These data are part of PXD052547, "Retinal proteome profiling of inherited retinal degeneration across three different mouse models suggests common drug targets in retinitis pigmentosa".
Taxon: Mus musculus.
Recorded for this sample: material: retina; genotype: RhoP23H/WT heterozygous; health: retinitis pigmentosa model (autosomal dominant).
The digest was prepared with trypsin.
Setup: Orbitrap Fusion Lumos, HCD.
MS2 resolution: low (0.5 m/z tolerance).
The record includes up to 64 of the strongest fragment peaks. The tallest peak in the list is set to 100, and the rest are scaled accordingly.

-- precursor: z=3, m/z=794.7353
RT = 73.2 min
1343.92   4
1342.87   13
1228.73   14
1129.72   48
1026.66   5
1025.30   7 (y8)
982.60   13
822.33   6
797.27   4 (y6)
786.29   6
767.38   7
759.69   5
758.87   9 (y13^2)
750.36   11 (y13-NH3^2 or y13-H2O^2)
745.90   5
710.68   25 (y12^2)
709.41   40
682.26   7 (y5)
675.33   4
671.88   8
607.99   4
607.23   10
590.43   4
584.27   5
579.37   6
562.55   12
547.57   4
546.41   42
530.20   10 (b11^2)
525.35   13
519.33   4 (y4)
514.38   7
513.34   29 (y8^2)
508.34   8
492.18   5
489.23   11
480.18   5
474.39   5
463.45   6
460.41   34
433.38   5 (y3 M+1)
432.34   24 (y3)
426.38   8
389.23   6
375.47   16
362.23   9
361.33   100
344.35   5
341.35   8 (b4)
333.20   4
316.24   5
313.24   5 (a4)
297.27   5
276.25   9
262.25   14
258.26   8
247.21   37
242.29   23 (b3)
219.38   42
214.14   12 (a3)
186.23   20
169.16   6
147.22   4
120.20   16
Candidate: GAIVPAQEVPPPTVPMDYSWAR with an M+1 precursor
Reliability: tentative
Could also be: GAIVPAQ(deam)EVPPPTVPMDYSWAR - doubtful
From protein: ATP-citrate synthase (Acly, Q91V92)